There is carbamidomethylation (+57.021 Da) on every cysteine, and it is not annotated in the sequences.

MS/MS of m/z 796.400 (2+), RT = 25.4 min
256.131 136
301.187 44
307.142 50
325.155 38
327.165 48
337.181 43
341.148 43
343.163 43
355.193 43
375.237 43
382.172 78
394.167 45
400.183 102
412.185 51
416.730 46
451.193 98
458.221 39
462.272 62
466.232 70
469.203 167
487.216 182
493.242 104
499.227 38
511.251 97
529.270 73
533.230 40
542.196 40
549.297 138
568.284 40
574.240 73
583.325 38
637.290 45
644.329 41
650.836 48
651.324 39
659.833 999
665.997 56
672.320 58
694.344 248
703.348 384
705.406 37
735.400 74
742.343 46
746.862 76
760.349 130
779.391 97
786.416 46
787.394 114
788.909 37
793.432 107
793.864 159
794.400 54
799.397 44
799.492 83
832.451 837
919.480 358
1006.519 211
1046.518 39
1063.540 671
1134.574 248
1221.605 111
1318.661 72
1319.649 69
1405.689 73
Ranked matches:
  VSSPSAGSSPSVSSSIR | 0.99
PTMs: none | Formula: C64H110N20O27 | Monoisotopic mass: 1590.7849 Da | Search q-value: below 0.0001 | Precursor neutral mass: 1590.785 Da
Fragment assignments: 256.13 b3-H2O, 343.16 internal SPSA, 375.24 y3, 400.18 internal PSAGS, 416.73 y8++, 458.22 b5, 462.27 y4, 487.22 internal PSAGSS, 511.25 b6-H2O, 529.27 b6, 549.30 y5, 650.84 y14-H2O++, 651.32 y14-NH3++, 659.83 y14++, 694.34 y15-H2O++, 703.35 y15++, 735.40 y7, 742.34 b9-H2O, 746.86 y16++, 760.35 b9, 787.39 prec-H2O++, 832.45 y8, 919.48 y9, 1006.52 y10, 1046.52 y11-NH3, 1063.54 y11, 1134.57 y12, 1221.61 y13, 1318.66 y14, 1405.69 y15

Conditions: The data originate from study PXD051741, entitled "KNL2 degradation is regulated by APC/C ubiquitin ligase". Species sampled: Arabidopsis thaliana. Conditions of this sample: extract: IgG bead affinity purification, in-gel tryptic digest. Protease used: trypsin. Instrument | maXis.